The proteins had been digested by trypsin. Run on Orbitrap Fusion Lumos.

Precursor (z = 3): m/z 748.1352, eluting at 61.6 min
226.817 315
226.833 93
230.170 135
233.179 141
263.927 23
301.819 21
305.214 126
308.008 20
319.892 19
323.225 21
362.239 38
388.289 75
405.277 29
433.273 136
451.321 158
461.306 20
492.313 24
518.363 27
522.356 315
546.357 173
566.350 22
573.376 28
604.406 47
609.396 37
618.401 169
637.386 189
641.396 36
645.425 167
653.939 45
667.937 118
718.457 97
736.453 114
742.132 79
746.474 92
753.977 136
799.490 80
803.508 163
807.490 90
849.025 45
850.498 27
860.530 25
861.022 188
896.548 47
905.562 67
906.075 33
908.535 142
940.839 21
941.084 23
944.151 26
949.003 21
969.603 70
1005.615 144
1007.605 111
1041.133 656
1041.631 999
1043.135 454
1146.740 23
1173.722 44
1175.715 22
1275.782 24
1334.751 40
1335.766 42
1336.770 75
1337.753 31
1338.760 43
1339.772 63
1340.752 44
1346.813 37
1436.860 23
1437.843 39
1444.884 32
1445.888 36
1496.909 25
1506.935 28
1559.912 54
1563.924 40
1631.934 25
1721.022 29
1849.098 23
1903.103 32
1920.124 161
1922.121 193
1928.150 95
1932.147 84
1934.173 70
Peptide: [TMTpro]-GAIVTGK[TMTpro]VTAVDAK[TMTpro] [secure]
Modified residues: a TMTpro tag on the N-terminus, a TMTpro tag on K7 and a TMTpro tag on K14; Share of listed intensity explained: 38%; Backbone bonds with an ion: 12 of 13; Observed mass: 2241.384 Da; Stretches of unproven order: G6-K7
Peak labels:
305.214: cleaved tag
362.239: b1
405.277: a2
433.273: b2
451.321: y1
518.363: a3
522.356: y2
546.357: b3
566.350: y11+++
609.396: b7-H2O++
618.401: b7++
637.386: y3
645.425: b4
667.937: b8++
718.457: b9++
736.453: y4
742.132: precursor-H2O+++
746.474: b5
753.977: b10++
799.490: y10++
807.490: y5
849.025: y11++
861.022: b12++
896.548: b13++
905.562: y12++
908.535: y6
941.084: y13++
1007.605: y7
1496.909: y9
1506.935: b10
1721.022: b12